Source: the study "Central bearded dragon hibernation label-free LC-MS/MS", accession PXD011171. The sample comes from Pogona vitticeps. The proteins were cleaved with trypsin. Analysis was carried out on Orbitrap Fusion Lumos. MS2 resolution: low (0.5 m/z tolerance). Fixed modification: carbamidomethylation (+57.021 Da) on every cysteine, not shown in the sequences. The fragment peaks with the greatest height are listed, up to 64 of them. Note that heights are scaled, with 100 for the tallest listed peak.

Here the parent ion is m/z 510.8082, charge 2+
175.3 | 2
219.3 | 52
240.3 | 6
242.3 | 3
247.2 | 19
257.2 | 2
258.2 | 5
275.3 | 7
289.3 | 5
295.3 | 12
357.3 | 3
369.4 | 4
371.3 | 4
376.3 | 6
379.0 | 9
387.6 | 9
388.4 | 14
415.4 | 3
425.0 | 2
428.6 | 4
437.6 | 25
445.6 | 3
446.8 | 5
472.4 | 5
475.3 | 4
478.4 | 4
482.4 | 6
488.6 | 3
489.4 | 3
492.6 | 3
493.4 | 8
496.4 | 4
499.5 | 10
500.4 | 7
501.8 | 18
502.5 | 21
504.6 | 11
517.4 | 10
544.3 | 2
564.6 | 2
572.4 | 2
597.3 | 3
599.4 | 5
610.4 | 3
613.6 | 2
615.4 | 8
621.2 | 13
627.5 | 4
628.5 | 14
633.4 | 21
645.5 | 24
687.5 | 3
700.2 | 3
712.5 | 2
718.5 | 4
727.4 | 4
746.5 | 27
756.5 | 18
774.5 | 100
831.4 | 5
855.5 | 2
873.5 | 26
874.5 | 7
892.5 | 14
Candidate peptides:
#1 FVEKEIKK - 99%
Mods: none
Share of listed intensity explained: 67%
Backbone bonds with an ion: 6 of 7
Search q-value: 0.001
From protein: V-type proton ATPase subunit a (ATP6V0A1, A0A6J0SXZ6)
Protein positions: 67-74
Organism: Pogona vitticeps
Residues the ladder does not order: none
Assigned peaks:
175.3 | 2 "unknown"
219.3 | 52 "a2"
240.3 | 6 "unknown"
242.3 | 3 "unknown"
247.2 | 19 "b2"
257.2 | 2 "y2-H2O"
258.2 | 5 "y2-NH3"
275.3 | 7 "y2"
289.3 | 5 "unknown"
295.3 | 12 "unknown"
357.3 | 3 "unknown"
369.4 | 4 "unknown"
371.3 | 4 "y3-NH3"
376.3 | 6 "b3"
379.0 | 9 "y6-H2O^2"
387.6 | 9 "unknown"
388.4 | 14 "y3"
415.4 | 3 "unknown"
425.0 | 2 "unknown"
428.6 | 4 "unknown"
437.6 | 25 "y7^2"
445.6 | 3 "unknown"
446.8 | 5 "unknown"
472.4 | 5 "unknown"
475.3 | 4 "unknown"
478.4 | 4 "unknown"
482.4 | 6 "unknown"
488.6 | 3 "unknown"
489.4 | 3 "unknown"
492.6 | 3 "unknown"
493.4 | 8 "unknown"
496.4 | 4 "unknown"
499.5 | 10 "y4-H2O"
500.4 | 7 "unknown"
501.8 | 18 "precursor-H2O^2"
502.5 | 21 "unknown"
504.6 | 11 "unknown"
517.4 | 10 "y4"
544.3 | 2 "unknown"
564.6 | 2 "unknown"
572.4 | 2 "unknown"
597.3 | 3 "unknown"
599.4 | 5 "unknown"
610.4 | 3 "unknown"
613.6 | 2 "unknown"
615.4 | 8 "b5-H2O"
621.2 | 13 "unknown"
627.5 | 4 "y5-H2O"
628.5 | 14 "y5-NH3"
633.4 | 21 "b5"
645.5 | 24 "y5"
687.5 | 3 "unknown"
700.2 | 3 "unknown"
712.5 | 2 "unknown"
718.5 | 4 "a6"
727.4 | 4 "unknown"
746.5 | 27 "b6"
756.5 | 18 "y6-H2O"
774.5 | 100 "y6"
831.4 | 5 "unknown"
855.5 | 2 "y7-H2O"
873.5 | 26 "y7"
874.5 | 7 "unknown"
892.5 | 14 "unknown"